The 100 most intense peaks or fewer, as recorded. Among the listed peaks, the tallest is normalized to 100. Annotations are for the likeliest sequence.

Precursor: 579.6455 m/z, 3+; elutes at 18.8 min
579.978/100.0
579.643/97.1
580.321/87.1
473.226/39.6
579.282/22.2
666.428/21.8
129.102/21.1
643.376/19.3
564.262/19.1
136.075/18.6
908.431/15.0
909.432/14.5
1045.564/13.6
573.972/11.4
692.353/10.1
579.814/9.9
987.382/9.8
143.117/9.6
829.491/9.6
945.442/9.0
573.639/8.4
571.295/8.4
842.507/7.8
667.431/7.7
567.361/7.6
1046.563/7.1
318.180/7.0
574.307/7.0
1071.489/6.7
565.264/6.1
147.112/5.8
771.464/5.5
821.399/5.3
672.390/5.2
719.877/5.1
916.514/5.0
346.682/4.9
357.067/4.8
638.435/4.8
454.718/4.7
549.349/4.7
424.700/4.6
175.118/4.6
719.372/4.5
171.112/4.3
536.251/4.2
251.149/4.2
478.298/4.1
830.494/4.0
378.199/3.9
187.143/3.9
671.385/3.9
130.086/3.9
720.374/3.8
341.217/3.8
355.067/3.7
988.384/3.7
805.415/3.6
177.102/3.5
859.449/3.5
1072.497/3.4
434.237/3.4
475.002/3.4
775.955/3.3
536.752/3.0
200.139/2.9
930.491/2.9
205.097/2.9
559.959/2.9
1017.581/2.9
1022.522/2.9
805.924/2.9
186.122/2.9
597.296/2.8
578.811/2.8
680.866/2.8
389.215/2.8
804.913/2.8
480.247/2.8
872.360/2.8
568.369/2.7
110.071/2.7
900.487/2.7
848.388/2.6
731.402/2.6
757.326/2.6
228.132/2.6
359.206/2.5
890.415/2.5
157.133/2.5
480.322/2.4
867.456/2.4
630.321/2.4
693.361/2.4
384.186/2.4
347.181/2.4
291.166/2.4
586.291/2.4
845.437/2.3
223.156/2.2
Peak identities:
129.102: y1-H2O
130.086: y1-NH3
136.075: immonium Y
147.112: y1
175.118: b3-H2O++
186.122: y2-H2O
291.166: y3
346.682: y7++
347.181: y7++ isotope
378.199: y4
454.718: y9++
536.251: y10++
536.752: y10++ isotope
549.349: b5-H2O
564.262: y6
565.264: y6 isotope
567.361: b5
568.369: b5 isotope
573.639: p-H2O+++
573.972: p-NH3+++
574.307: p-NH3+++ isotope
579.643: p+++
579.978: p+++ isotope
638.435: a6
666.428: b6
667.431: b6 isotope
692.353: y7
693.361: y7 isotope
821.399: y8
829.491: b7
830.494: b7 isotope
890.415: y9-H2O
908.431: y9
909.432: y9 isotope
916.514: b8
1045.564: b9
1046.563: b9 isotope
1071.489: y10
1072.497: y10 isotope
Sequences that fit:
1. RPLISVYSEKGESSGK (99%)
Mass error: +2.4 ppm
Share of listed intensity explained: 55%
Cleavages seen: 9 of 15
Protein match: Large ribosomal subunit protein uL4 (RPL4, P36578)
Position in protein: 5-20
Species: Homo sapiens
Cleavage: one end was not made by the enzyme
Order not fixed by the main ion series: R1-S5, G11-E12, S14-G15

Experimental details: Sample: Homo sapiens. The study identifies proteins interacting with PTTG1 in the myeloma cell line IM-9. Anti-HA immunoprecipitation from IM-9 cells transfected with HA-PTTG1; SDS-PAGE, Coomassie-stained bands excised, alkylated, trypsin-digested; nano-LC-MS/MS on LTQ Orbitrap with 1100 HPLC. Sample conditions: strain: IM-9; material: cells; genotype: overexpression of HA-PTTG1; treatment: anti-HA immunoprecipitation (bait HA-PTTG1); extract: anti-HA agarose immunoprecipitate, SDS-PAGE gel bands. Digestion enzyme: trypsin. The peptide ions were fragmented by HCD; the mass spectrometer was LTQ Orbitrap.